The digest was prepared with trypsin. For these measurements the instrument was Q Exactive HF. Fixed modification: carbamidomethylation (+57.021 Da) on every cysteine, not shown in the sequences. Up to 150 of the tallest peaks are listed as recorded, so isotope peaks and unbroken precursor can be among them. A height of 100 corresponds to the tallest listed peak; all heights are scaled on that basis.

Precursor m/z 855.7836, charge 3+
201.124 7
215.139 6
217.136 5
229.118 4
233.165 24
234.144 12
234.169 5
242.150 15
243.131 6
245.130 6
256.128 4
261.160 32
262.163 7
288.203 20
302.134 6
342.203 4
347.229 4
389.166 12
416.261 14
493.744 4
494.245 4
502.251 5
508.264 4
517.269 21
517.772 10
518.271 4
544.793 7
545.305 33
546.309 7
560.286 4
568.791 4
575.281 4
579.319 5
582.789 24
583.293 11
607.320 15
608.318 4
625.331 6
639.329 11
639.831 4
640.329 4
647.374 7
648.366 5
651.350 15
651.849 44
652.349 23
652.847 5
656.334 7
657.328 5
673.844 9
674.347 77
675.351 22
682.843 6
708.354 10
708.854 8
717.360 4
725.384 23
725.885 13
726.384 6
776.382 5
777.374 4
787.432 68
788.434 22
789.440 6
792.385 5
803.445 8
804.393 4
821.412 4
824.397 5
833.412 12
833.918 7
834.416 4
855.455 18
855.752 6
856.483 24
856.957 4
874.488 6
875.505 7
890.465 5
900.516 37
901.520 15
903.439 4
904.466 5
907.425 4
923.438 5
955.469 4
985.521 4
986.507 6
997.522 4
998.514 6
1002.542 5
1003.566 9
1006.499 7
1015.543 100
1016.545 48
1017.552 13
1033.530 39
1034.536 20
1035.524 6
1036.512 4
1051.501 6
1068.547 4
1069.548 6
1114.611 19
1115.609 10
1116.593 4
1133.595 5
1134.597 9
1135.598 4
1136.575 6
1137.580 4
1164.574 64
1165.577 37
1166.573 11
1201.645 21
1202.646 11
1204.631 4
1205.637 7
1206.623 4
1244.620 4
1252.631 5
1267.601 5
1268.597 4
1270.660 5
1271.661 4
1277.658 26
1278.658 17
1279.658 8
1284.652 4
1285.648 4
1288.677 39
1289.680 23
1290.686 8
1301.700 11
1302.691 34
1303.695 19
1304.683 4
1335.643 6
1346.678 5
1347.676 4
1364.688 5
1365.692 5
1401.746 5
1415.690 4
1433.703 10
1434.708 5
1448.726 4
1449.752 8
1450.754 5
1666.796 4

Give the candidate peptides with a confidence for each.
IQVEHPVTEMISSVDLIEEQIR
Assignment confidence: strong

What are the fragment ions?
- VT internal, 201.124
- MI-CO internal, 217.136
- VE internal, 229.118
- b2, 242.150
- MI internal, 245.130
- y2, 288.203
- SVD internal, 302.134
- DLI internal, 342.203
- SSVD internal, 389.166
- y3, 416.261
- b9-H2O++, 508.264
- b9++, 517.269
- b9++ isotope, 517.772
- b9++ 2nd isotope, 518.271
- y4, 545.305
- y4 isotope, 546.309
- b10++, 582.789
- b10++ isotope, 583.293
- b5, 607.320
- b5 isotope, 608.318
- b11++, 639.329
- b11++ isotope, 639.831
- b11++ 2nd isotope, 640.329
- y5-H2O, 656.334
- b12-H2O++, 673.844
- y5, 674.347
- y5 isotope, 675.351
- b12++, 682.843
- b13-H2O++, 717.360
- y6, 787.432
- y6 isotope, 788.434
- y6 2nd isotope, 789.440
- b7, 803.445
- b15++, 833.412
- b15++ isotope, 833.918
- b15++ 2nd isotope, 834.416
- y7, 900.516
- y7 isotope, 901.520
- y8-NH3, 998.514
- y8, 1015.543
- y8 isotope, 1016.545
- y8 2nd isotope, 1017.552
- b9, 1033.530
- b9 isotope, 1034.536
- y9, 1114.611
- y9 isotope, 1115.609
- a10, 1136.575
- a10 isotope, 1137.580
- b10, 1164.574
- b10 isotope, 1165.577
- b10 2nd isotope, 1166.573
- y10, 1201.645
- y10 isotope, 1202.646
- y11-H2O, 1270.660
- y11-H2O isotope, 1271.661
- b11, 1277.658
- b11 isotope, 1278.658
- b11 2nd isotope, 1279.658
- y11, 1288.677
- y11 isotope, 1289.680
- y11 2nd isotope, 1290.686
- b12-H2O, 1346.678
- b12-H2O isotope, 1347.676
- b12, 1364.688
- b12 isotope, 1365.692
- b13-H2O, 1433.703
- b13-H2O isotope, 1434.708

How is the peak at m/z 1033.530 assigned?
The signal at m/z 1033.530 is annotated b9: the first 9 residues (IQVEHPVTE), charge 1+.

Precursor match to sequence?
Theoretical m/z = 855.7791, thus error = +5.2 ppm.

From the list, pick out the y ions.
y2, y3, y4, y5, y6, y7, y8, y9, y10 and y11.

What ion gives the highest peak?
Peak m/z 1015.543 -> y8: the last 8 residues (DLIEEQIR), charge 1+.